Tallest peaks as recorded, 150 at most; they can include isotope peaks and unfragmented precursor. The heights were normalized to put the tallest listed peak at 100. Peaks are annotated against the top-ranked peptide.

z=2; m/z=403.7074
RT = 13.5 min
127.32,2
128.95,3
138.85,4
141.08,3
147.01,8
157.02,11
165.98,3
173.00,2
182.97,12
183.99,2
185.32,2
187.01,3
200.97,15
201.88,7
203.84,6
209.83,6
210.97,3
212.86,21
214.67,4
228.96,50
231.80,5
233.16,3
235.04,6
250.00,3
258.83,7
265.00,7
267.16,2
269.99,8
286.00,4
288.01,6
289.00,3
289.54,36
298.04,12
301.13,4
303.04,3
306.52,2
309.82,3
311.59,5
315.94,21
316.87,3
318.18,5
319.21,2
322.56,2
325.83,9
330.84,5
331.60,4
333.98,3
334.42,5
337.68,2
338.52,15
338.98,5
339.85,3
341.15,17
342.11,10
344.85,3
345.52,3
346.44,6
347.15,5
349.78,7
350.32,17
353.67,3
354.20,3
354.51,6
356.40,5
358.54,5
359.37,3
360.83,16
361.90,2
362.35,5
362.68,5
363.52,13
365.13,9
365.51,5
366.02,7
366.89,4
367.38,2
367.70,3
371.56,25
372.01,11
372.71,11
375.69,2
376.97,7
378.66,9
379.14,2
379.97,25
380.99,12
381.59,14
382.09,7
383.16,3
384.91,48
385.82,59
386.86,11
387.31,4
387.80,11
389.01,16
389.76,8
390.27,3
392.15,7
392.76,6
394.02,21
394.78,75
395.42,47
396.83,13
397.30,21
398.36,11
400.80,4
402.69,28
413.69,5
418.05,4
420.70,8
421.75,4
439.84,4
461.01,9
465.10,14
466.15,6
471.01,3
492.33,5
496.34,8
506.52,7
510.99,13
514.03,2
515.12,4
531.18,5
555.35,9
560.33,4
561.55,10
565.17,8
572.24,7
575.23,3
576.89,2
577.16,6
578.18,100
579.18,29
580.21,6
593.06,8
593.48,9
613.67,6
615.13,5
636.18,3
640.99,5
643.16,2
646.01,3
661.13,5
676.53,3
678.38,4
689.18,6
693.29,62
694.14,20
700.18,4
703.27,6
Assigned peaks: y5 (578.18); precursor-H2O++ (394.78); y6 (693.29); b2 (228.96); precursor-NH3++ (395.42); y5++ (289.54); y5 isotope (579.18); y6 isotope (694.14); a2 (200.97); y4 (465.10); y1 (147.01); y3 (318.18)
Match: IDLM(ox)NGK
How sure: high
Not ruled out: none
Chemical formula: C33H59N9O12S | Monoisotopic mass: 805.4004 Da | Error: -0.2 ppm | Explained intensity: 31% | From protein: Galectin (A0AAU7BBE0) | Protein positions: 46-52 | Measured neutral mass: 805.400 Da | Order not fixed by the main ion series: N5-G6

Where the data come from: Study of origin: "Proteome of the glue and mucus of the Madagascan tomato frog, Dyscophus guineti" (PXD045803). The sample was taken from Dyscophus guineti. Recorded for this sample: time: adult. Enzymatic digestion was performed using trypsin. Source instrument: Q Exactive. Expect fragment mass errors of up to 0.5 m/z.